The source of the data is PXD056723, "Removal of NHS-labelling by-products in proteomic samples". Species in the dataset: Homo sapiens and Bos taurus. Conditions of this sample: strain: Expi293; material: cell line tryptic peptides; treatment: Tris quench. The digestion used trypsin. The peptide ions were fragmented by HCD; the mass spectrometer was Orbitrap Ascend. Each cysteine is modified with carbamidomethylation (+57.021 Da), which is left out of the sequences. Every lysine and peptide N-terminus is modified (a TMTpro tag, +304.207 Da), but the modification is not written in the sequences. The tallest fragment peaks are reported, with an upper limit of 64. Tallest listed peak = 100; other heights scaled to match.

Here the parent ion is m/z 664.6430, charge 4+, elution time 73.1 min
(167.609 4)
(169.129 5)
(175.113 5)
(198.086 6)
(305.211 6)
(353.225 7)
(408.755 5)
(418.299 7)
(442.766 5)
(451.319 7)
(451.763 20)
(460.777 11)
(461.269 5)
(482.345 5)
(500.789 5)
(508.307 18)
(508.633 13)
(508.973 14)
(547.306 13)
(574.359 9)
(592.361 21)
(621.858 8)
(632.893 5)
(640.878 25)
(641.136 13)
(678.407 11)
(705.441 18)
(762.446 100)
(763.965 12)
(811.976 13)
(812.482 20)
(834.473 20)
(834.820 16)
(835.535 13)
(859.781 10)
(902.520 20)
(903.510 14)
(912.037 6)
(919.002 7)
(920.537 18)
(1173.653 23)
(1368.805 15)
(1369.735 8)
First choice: ISSIQSIVPALEIANAHRK
Reliability: very high
Runners-up: -
PTMs: only the fixed ones
Monoisotopic mass: 2654.5729 Da
Share of listed intensity explained: 50%
Taxon: Homo sapiens
Observed mass: 2654.543 Da
Order not shown by the fragments: P9-A10, E12-I13, A14-R18
Matched peaks:
- y1, 451.319
- y6^2, 500.789
- y8^2, 621.858
- y9^2, 678.407
- y11^2, 762.446
- y11^3, 508.633
- y12^2, 811.976
- y14^2, 912.037
- b1, 418.299
- b3, 592.361
- b4, 705.441
- b6, 920.537
- b3-H2O, 574.359
- b6-H2O, 902.520
- b6-NH3, 903.510
- whole tag, 305.211
- y12^2 13C, 812.482